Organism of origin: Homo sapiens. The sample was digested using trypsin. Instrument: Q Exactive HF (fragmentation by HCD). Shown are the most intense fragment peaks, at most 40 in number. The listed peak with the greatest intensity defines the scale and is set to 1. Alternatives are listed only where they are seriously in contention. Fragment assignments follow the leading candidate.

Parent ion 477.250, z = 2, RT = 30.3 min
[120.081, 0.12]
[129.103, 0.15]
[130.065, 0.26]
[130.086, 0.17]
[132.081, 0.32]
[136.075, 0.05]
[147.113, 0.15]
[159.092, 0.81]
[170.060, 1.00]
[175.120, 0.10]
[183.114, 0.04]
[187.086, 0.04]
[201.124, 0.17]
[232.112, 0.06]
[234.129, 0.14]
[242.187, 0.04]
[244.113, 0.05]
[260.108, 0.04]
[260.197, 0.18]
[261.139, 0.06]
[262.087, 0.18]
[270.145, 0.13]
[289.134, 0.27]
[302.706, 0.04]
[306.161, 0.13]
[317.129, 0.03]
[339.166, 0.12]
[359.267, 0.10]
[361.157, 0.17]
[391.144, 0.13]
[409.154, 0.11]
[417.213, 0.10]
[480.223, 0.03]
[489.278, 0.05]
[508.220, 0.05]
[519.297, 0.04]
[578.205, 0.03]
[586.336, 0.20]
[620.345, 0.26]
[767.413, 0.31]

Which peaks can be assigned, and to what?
{"W immonium": 159.092, "y6": 767.413, "y5": 620.345, "y2": 260.197, "internal-TC(+57.02)V": 361.157, "y1-17": 130.086, "y1-18": 129.103, "y1": 147.113, "a2": 306.161, "internal-FTC(+57.02)-18": 391.144, "F immonium": 120.081, "internal-FTC(+57.02)": 409.154, "y3": 359.267, "internal-FTC(+57.02)V": 508.220, "y2-18": 242.187, "y4": 519.297}

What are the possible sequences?
WFTC(+57.02)VLK
How sure: almost certain, 99%

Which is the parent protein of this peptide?
Coagulation factor XI (F11, P03951), residues 73 to 79.

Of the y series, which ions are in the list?
y1, y2, y3, y4, y5 and y6.